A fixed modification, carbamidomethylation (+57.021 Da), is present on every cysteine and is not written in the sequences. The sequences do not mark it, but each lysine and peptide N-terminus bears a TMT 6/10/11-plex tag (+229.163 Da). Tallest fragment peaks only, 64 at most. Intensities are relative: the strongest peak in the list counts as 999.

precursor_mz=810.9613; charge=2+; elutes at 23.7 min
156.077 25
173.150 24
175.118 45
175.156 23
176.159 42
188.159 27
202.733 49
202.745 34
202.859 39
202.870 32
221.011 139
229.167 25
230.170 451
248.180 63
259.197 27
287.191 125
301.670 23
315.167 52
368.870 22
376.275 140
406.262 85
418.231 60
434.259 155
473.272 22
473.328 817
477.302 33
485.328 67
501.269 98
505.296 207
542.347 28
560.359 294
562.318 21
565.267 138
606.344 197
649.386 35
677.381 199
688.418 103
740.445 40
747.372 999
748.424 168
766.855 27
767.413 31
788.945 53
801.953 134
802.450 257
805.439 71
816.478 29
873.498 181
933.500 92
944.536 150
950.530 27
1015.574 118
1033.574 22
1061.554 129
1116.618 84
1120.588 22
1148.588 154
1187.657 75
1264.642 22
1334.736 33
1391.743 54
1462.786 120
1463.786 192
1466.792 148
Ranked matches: {"GFATAAGQQSPK": 0.99}
Modifications: only the fixed ones
Elemental formula: C66[13C]8H119N17[15N]2O21
Calculated mass: 1619.9037 Da
Precursor error: +2.7 ppm
Matched intensity: 63%
Order taken from the database: none
What each peak is: [(230.170, "cleaved tag"), (259.197, "a1"), (287.191, "b1"), (315.167, "ATAA internal"), (376.275, "y1"), (406.262, "a2"), (434.259, "b2"), (473.328, "y2"), (477.302, "a3"), (505.296, "b3"), (542.347, "y3-H2O"), (560.359, "y3"), (606.344, "b4"), (649.386, "a5"), (677.381, "b5"), (688.418, "y4"), (748.424, "b6"), (801.953, "p-H2O²⁺"), (802.450, "p-NH3²⁺"), (805.439, "b7"), (816.478, "y5"), (873.498, "y6"), (933.500, "b8"), (944.536, "y7"), (1015.574, "y8"), (1061.554, "b9"), (1116.618, "y9"), (1120.588, "a10"), (1148.588, "b10"), (1187.657, "y10"), (1334.736, "y11")]

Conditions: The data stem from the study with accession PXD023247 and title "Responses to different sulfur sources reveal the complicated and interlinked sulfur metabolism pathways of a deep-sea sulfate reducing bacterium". Source organism: Oceanidesulfovibrio marinus. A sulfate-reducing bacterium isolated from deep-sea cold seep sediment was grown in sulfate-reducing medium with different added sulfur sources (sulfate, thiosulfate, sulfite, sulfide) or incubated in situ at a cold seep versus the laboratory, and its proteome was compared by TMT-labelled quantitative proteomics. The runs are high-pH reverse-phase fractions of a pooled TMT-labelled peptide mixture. Experimental condition: run type: fraction series; strain: CS1; material: cells. Peptides were produced with trypsin as the protease. Spectra were recorded on Q Exactive Plus using HCD fragmentation.